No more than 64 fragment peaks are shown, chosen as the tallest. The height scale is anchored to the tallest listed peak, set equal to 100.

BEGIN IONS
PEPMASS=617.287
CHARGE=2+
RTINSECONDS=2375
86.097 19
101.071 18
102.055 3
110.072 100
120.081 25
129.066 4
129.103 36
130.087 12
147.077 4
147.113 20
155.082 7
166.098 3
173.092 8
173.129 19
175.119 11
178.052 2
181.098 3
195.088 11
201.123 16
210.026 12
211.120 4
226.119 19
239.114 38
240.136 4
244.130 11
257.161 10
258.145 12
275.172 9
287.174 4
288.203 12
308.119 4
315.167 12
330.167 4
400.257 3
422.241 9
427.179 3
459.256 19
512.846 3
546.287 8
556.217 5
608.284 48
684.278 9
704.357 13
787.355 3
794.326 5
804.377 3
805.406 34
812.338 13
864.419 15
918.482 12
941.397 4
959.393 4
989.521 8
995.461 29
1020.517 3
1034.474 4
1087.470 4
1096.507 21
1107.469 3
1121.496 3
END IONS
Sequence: HTMGEQQFQK
P(correct): 99%
Formula: C52H80N16O17S
Matched intensity: 60%
Bond coverage: 9 of 9
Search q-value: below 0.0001
Organism: Drosophila melanogaster
Fragment annotation:
101.07 → imm(Q)
102.06 → imm(E)
110.07 → imm(H)
120.08 → imm(F)
129.10 → y1-H2O
130.09 → y1-NH3
147.11 → y1
211.12 → a2
239.11 → b2
257.16 → y2-H2O
258.15 → y2-NH3
275.17 → y2
422.24 → y3
427.18 → b4
556.22 → b5
608.28 → parent-H2O²⁺
684.28 → b6
794.33 → b7-H2O
812.34 → b7
864.42 → y7
941.40 → b8-H2O
959.39 → b8
995.46 → y8
1087.47 → b9
1096.51 → y9
Likely interfering peptide: ATAALTSASPSQK (2+), giving b2 173.09, b3 244.13, b4 315.17, y4 459.26, y5 546.29, y7 704.36, y8 805.41, y10 989.52

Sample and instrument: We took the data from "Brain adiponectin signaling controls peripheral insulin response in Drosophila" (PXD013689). The sample under study is from Drosophila melanogaster. Sample conditions: material: whole larvae lysate; extract: anti-Myc immunoprecipitation. The protein sample was treated with trypsin for digestion. Instrument used: Q Exactive.